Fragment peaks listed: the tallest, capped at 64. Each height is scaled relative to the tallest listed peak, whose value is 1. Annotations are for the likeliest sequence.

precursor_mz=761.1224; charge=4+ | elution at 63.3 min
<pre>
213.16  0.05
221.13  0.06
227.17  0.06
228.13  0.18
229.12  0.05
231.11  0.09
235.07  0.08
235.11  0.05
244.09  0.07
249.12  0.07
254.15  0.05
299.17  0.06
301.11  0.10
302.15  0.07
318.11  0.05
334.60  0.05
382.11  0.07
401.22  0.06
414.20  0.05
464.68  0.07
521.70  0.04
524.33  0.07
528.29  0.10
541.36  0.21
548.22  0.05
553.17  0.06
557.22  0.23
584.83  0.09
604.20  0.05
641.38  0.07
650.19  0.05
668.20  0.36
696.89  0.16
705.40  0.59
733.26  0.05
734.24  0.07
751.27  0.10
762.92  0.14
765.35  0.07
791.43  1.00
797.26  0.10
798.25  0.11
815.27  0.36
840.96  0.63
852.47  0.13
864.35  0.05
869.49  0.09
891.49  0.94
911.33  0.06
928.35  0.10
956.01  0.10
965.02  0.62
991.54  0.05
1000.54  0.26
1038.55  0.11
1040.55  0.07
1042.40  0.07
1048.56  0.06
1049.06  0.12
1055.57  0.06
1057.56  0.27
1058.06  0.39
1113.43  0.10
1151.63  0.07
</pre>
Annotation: 541.36 y4; 869.49 y8; 1055.57 y9 +W; 528.29 y9++; 584.83 y10++ +L; 641.38 y11++ +L; 705.40 y12++ +Q; 762.92 y13++ +D; 791.43 y14++ +G; 840.96 y15++ +V; 891.49 y16++ +T; 965.02 y17++ +F; 1000.54 y18++ +A; 1057.56 y19++ +N; 235.07 b2 +M(ox)S; 382.11 b3 +M(ox); 553.17 b5 +GN; 668.20 b6 +D; 815.27 b7 +F; 928.35 b8 +L; 1042.40 b9 +N; 1113.43 b10 +A; 524.33 y4-NH3; 852.47 y8-NH3; 1038.55 y9-NH3; 1151.63 y10-NH3; 696.89 y12-NH3++; 956.01 y17-H2O++; 991.54 y18-H2O++; 1048.56 y19-H2O++; 1049.06 y19-NH3++; 318.11 b3-CH4SO; 604.20 b6-CH4SO; 650.19 b6-H2O; 751.27 b7-CH4SO; 797.26 b7-H2O; 798.25 b7-NH3; 864.35 b8-CH4SO; 911.33 b8-NH3; 221.13 FT-CO internal; 227.17 LL internal; 228.13 LN internal; 231.11 FT-H2O internal; 244.09 DQ internal; 249.12 FT internal; 299.17 LNA internal; 301.11 GDQ internal; 414.20 GDQL internal; 1058.06 y19++ isotope
Best match: M(ox)SM(ox)GNDFLNAFTVGDQLLWGAAEPLRR
Estimated confidence: 0.99
Modified residues: oxidation on M1 and oxidation on M3 | Elemental formula: C133H205N37O41S2 | Calculated monoisotopic mass: 3040.4535 Da | Bonds covered: 18 of 26 | Protein's organism: Aliivibrio salmonicida | Neutral mass: 3040.460 Da | Stretches of unproven order: M1-S2, G4-N5, G20-E23, P24-R27

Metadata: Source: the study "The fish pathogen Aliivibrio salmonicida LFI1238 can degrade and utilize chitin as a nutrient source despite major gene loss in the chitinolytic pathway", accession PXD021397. Sample: Aliivibrio salmonicida LFI1238. Peptides were generated by digestion with trypsin. MS instrument: Q Exactive | fragmentation: HCD.